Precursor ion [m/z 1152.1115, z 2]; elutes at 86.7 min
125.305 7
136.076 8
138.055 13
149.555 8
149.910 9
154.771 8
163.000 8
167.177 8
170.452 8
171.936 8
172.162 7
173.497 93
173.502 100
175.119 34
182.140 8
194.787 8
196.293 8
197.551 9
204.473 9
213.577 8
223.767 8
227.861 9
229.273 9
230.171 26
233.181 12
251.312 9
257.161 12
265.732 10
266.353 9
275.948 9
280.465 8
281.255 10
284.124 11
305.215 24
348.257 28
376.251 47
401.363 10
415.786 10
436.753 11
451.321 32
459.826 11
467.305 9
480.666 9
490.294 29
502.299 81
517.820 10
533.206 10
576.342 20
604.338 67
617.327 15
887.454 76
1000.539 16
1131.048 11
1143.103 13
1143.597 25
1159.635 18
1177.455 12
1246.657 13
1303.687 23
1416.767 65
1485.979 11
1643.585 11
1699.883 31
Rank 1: [+304.2071]-ANNPADLGSLTNLTDEVVR (confident)
Molecular formula: C91[13C]7H164N26[15N]2O35
Calculated mass: 2302.2089 Da
Precursor error: -0.2 ppm
Backbone bonds with an ion: 10 of 18
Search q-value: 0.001
Protein: Zinc finger CCHC-type containing 14 (Zcchc14, M0R4K3)
Location: 66-84
Precursor neutral mass: 2302.208 Da
Fragment annotation:
y1	175.119
y2-NH3	257.161
PAD internal	284.124
cleaved tag	305.215
a1	348.257
b1	376.251
b2	490.294
y4	502.299
a3	576.342
b3	604.338
y5	617.327
b6	887.454
b7	1000.539
prec-H2O^2+	1143.103
prec-NH3^2+	1143.597
y10	1159.635
y11	1246.657
y12	1303.687
y13	1416.767
y16	1699.883

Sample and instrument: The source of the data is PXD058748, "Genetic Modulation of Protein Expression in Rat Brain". Sampled organism(s): Rattus norvegicus. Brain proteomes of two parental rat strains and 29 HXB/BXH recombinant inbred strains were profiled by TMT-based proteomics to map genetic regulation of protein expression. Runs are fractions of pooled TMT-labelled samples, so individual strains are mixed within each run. Sample details: material: whole brain. Proteins were digested with trypsin. Instrument: Orbitrap Fusion (fragmentation by HCD).